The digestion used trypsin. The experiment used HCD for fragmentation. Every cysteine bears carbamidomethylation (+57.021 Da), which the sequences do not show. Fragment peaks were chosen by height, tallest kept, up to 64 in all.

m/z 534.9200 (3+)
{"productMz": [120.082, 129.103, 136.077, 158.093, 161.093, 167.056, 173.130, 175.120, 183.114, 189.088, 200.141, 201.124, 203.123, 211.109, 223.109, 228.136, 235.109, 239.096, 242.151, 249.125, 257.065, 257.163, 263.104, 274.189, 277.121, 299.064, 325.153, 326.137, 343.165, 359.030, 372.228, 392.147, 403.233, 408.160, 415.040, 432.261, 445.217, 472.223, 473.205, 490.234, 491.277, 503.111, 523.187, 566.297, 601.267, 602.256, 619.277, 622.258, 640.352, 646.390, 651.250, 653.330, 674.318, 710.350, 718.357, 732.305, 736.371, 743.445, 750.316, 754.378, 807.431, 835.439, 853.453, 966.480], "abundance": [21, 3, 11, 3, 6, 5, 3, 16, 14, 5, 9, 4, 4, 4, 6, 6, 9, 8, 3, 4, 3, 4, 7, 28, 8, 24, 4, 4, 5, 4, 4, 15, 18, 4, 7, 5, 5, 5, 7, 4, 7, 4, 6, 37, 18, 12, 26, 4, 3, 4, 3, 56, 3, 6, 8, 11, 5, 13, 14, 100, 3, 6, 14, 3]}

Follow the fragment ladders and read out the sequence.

With a charge of 3+, the precursor at m/z 534.9200 amounts to 1601.738 Da as a neutral molecule.

Stepping through the y ions from the C-terminus, beginning from water plus a proton (19.018):
y1 175.120: +156.102 = R
y2 274.189: +99.069 = V
y3 403.233: +129.044 = E
y4 566.297: +163.064 = Y
y5 653.330: +87.033 = S
y6 754.378: +101.048 = T
y7 853.453: +99.075 = V
Remainder from the last y ion to MH+: 749.29 = a gap of unknown composition

The b series goes from the N-terminus, and its starting value is a proton (1.007):
b2 228.136: +227.129 = a gap, perhaps A + R, or L/I + N, or Q + V
b3 343.165: +115.029 = D
b4 490.234: +147.069 = F
b5 619.277: +129.043 = E
b6 750.316: +131.039 = M

Together the steps give [gap 227.129]DFEMVTSYEVR, with each open stretch written as its mass.

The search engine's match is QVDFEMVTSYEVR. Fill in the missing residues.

Gap 227.129 -> QV (227.127)
The peptide's calculated mass is 1601.740 Da.

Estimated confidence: 90%
Fragment assignments:
immonium F: 120.082
immonium Y: 136.077
y1-NH3+: 158.093
internal-TS-CO: 161.093
internal-VT-CO: 173.130
y1+: 175.120
internal-VT-H2O: 183.114
internal-TS: 189.088
a2+: 200.141
internal-VT: 201.124
b2-NH3+: 211.109
b2+: 228.136
internal-DF-CO: 235.109
internal-FE-CO: 249.125
y2-NH3+: 257.163
internal-DF: 263.104
y2+: 274.189
internal-FE: 277.121
b3-H2O+: 325.153
b3-NH3+: 326.137
b3+: 343.165
internal-DFE: 392.147
y3+: 403.233
internal-FEM: 408.160
b4-H2O+: 472.223
b4-NH3+: 473.205
b4+: 490.234
internal-DFEM: 523.187
y4+: 566.297
b5-H2O+: 601.267
b5+: 619.277
y5+: 653.330
b6-H2O+: 732.305
y6-H2O+: 736.371
b6+: 750.316
y6+: 754.378
y7-H2O+: 835.439
y7+: 853.453
y8-H2O+: 966.480